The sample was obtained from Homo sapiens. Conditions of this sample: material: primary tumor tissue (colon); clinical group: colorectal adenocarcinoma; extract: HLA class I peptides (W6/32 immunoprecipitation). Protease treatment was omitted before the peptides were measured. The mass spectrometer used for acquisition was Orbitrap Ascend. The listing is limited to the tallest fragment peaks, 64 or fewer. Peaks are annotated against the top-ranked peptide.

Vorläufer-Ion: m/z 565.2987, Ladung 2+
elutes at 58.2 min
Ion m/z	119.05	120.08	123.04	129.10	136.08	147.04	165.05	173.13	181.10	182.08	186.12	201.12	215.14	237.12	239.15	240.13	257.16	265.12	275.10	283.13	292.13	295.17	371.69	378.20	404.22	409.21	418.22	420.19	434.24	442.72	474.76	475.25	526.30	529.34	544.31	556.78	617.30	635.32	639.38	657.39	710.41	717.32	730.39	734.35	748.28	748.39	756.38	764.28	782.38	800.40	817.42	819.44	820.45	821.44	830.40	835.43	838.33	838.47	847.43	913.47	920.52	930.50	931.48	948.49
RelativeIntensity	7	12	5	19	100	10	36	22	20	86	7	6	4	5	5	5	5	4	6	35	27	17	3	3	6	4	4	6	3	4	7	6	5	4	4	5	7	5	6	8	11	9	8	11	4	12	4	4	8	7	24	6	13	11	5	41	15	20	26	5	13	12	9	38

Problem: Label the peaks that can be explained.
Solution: 182.08 [y1], 295.17 [y2], 710.41 [y6], 838.47 [y7], 292.13 [b2], 420.19 [b3], 635.32 [b5], 748.39 [b6], 835.43 [b7], 418.22 [b7++], 474.76 [b8++], 820.45 [y7-H2O], 821.44 [y7-NH3], 475.25 [y8-NH3++], 275.10 [b2-NH3], 617.30 [b5-H2O], 730.39 [b6-H2O], 817.42 [b7-H2O], 409.21 [b7-H2O++], 930.50 [b8-H2O], 931.48 [b8-NH3], 556.78 [precursor-NH3++], 173.13 [SI-CO internal], 201.12 [SI internal], 257.16 [QK internal], 136.08 [imm(Y)]

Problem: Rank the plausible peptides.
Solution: YQQKSISLY - 99%

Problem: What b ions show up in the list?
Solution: b2, b3, b5, b6, b7 and b8.

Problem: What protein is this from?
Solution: Transmembrane protein 131 (TMEM131, Q92545), residues 93 to 101.

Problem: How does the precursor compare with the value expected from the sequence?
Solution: Expected m/z 565.2980; deviation +1.2 ppm.